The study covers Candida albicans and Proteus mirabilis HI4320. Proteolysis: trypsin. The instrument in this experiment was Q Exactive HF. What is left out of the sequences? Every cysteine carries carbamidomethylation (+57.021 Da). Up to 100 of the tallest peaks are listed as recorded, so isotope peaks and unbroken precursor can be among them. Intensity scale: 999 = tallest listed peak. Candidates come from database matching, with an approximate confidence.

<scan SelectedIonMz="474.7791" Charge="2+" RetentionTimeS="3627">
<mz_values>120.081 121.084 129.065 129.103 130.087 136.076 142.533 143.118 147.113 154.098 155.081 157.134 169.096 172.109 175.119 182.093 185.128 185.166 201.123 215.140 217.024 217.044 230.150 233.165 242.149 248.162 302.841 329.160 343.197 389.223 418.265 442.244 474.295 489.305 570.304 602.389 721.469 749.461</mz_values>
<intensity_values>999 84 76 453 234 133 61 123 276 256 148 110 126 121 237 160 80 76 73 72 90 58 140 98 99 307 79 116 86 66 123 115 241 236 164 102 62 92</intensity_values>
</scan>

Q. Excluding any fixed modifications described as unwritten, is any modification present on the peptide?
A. None to report.

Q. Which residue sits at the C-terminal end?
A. K = lysine.

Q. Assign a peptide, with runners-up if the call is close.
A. QAFLAGLTK
P(correct): 99%
Alternatives: none found

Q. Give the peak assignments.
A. 120.08 (immonium F), 121.08 (immonium F isotope), 129.07 (internal-AG), 129.10 (y1-H2O+), 130.09 (y1-NH3+), 147.11 (y1+), 157.13 (internal-LA-CO), 172.11 (a2+), 182.09 (b2-H2O+), 185.13 (internal-LA), 201.12 (y4-NH3++), 215.14 (internal-LT), 230.15 (y2-H2O+), 242.15 (internal-LAG), 248.16 (y2+), 329.16 (b3-H2O+), 343.20 (internal-AGLT), 418.27 (y4+), 442.24 (b4-H2O+), 489.31 (y5+), 570.30 (b6-H2O+), 602.39 (y6+), 749.46 (y7+)

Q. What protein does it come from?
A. Insulinase (Peptidase family M16) (PMI2840, B4EZ80, Proteus mirabilis), residues 423 to 431.

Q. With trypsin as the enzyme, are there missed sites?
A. No missed cleavages.

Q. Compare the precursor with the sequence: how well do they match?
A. The theoretical m/z is 474.7793, which gives an error of -0.4 ppm.

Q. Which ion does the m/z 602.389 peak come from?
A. m/z 602.389 is labelled y6+, which refers to the last 6 residues (LAGLTK), charge 1+.